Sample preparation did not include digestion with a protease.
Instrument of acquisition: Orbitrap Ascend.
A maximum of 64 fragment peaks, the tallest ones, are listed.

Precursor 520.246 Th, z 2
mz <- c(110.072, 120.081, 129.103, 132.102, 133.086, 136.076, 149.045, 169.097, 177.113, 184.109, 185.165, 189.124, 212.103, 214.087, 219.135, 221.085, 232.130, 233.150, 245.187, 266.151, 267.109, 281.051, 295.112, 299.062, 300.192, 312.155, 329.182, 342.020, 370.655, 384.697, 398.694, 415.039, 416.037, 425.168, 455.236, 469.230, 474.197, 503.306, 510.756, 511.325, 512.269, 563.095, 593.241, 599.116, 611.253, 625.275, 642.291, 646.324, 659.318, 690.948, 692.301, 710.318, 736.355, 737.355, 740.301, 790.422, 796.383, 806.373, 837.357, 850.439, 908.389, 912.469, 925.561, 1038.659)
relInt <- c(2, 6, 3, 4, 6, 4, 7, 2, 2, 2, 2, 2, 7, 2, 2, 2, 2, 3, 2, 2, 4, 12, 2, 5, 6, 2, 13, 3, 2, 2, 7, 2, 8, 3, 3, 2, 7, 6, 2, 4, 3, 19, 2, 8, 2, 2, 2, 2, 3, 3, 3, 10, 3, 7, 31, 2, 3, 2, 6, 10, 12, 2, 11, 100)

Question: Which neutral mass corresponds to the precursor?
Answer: With 1.00728 as the proton mass, (m/z − 1.00728) × 2 = 1038.477 Da.

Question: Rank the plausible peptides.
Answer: HEPFNDPAL
Estimated probability: 99%

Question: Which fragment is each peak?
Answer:
740.30  b6
908.39  b8
120.08  immonium F
837.36  b7
300.19  y3
132.10  y1
267.11  b2
625.28  b5
110.07  immonium H
370.66  b6++

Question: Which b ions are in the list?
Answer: b2, b5, b6, b7 and b8.

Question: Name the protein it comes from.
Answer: Cytoplasmic FMR1-interacting protein 1 (CYFIP1, Q7L576), residues 525 to 533.